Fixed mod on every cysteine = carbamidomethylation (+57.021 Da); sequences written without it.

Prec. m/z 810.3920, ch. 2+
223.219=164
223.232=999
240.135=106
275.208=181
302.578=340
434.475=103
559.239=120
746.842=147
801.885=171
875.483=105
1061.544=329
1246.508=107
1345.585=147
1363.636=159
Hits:
- KEGEDGEAATEEVKK, probability 0.90
Mass error: +0.5 ppm; Intensity explained: 40%; Bonds covered: 4 of 14; Protein match: 40S ribosomal protein S8 (KK1_040948, A0A151R5N3); Location: 134-148; Taxon: Cajanus cajan; Precursor neutral mass: 1618.769 Da; Stretches of unproven order: K1-D5, G6-E7, A8-E12
Assigned peaks:
m/z 240.135: b(2)-H2O
m/z 275.208: y(2)
m/z 559.239: b(5)
m/z 801.885: p-NH3++
m/z 875.483: y(8)
m/z 1061.544: y(10)
m/z 1246.508: b(12)
m/z 1345.585: b(13)

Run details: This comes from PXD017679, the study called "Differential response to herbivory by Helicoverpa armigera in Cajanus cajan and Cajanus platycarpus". The sample analysed here came from Cajanus cajan. Sample details: material: leaf. Digest: trypsin. The instrument used was Q Exactive HF.